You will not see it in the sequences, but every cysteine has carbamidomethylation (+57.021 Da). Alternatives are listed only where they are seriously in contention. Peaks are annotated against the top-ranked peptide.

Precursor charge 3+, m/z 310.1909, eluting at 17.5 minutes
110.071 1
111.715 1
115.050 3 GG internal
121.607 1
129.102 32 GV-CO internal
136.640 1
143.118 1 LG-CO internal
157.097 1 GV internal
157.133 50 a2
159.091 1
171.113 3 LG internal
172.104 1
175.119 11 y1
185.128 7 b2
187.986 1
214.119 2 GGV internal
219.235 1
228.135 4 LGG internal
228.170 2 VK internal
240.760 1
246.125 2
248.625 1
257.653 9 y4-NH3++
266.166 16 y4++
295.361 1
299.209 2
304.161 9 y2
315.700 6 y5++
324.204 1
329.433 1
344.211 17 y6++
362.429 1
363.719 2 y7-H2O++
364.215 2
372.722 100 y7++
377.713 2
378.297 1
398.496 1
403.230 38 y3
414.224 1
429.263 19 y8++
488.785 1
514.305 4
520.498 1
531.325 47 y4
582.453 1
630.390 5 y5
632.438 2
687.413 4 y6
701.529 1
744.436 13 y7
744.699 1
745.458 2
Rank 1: ALGGVKVER
Confidence in the match: 0.99
PTMs: none | Formula: C40H73N13O12 | Mass error: +0.8 ppm | Explained intensity: 91% | Protein's organism: Homo sapiens

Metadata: Sample species: Homo sapiens. Fragmentation was done with HCD.